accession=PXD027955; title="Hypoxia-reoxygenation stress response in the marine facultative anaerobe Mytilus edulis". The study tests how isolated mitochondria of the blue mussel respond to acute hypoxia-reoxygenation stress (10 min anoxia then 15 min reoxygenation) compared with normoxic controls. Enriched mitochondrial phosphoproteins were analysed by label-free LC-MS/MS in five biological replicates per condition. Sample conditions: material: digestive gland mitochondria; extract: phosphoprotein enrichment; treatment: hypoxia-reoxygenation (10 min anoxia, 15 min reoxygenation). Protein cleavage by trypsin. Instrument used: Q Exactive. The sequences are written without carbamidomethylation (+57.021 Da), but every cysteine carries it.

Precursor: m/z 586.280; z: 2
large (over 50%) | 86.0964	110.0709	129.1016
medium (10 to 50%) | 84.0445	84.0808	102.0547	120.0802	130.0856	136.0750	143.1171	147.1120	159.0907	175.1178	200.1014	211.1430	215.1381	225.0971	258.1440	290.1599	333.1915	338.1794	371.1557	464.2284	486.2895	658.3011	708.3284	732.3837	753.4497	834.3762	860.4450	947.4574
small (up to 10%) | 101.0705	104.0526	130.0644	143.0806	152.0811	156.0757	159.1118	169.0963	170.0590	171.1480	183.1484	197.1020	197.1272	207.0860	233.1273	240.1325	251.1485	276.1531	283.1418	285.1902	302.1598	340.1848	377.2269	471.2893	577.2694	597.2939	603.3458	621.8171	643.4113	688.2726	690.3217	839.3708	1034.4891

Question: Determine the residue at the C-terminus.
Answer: Lysine, i.e. K.

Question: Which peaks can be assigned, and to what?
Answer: 147.1120 y1 +K; 333.1915 y2 +W; 464.2284 y3 +M; 834.3762 y7; 947.4574 y8 +L; 1034.4891 y9 +S; 225.0971 b2 +HS; 338.1794 b3 +L; 708.3284 b7; 839.3708 b8 +M; 129.1016 y1-H2O; 130.0856 y1-NH3; 207.0860 b2-H2O; 690.3217 b7-H2O; 197.1020 a2; 577.2694 prec-H2O(2+); 183.1484 internal LP-CO; 211.1430 internal LP; 371.1557 internal PSAD; 688.2726 internal PSADMW; 84.0808 imm. K-NH3; 86.0964 imm. L/I; 104.0526 imm. M; 110.0709 imm. H; 159.0907 imm. W

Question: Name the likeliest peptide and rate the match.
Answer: HSLPSADMWK (firm)

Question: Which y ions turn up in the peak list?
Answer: y1, y2, y3, y7, y8 and y9.

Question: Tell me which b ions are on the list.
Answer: b2, b3, b7 and b8.